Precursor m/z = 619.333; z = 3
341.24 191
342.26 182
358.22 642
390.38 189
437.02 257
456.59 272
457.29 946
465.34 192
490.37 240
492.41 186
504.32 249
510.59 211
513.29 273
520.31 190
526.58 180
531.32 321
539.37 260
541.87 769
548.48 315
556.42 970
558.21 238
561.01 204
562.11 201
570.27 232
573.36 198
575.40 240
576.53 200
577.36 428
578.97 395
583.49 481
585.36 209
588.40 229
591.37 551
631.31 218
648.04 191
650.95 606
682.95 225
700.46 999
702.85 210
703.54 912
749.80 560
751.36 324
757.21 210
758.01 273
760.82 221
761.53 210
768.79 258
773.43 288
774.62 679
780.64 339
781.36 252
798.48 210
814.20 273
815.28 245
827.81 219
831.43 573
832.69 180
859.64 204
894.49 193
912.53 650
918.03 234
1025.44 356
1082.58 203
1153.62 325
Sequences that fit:
1. SPESTEPLALGAFVVPNK (very likely)
Mods: none; Calculated monoisotopic mass: 1854.9727 Da; Intensity explained: 52%; Cleavages seen: 9 of 17; Order taken from the database: S1-E6, P7-A9, N17-K18
Fragment matches: y3-NH3 (341.24) | y3 (358.22) | y4 (457.29) | b10-H2O^2 (504.32) | b10^2 (513.29) | y5-NH3 (539.37) | b11^2 (541.87) | y5 (556.42) | b12^2 (577.36) | b6 (631.31) | b13^2 (650.95) | b14^2 (700.46) | y6 (703.54) | b15^2 (749.80) | y7 (774.62) | b16^2 (798.48) | y8 (831.43) | b9-H2O (894.49) | b9 (912.53) | b10 (1025.44) | b11 (1082.58) | b12 (1153.62)

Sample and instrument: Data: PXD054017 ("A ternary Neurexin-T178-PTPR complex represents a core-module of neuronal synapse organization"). Species listed for the study: Mus musculus and Rattus norvegicus. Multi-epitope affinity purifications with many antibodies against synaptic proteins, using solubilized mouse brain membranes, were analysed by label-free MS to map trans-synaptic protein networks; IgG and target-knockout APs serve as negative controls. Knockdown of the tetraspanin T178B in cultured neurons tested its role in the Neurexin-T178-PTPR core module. Sample conditions: material: brain membrane fraction; treatment: affinity purification with anti-NRX1A; method: Orbitrap Elite, CID top10. The protease here was trypsin. Fragments were measured at unit resolution, so match them within 0.5 m/z.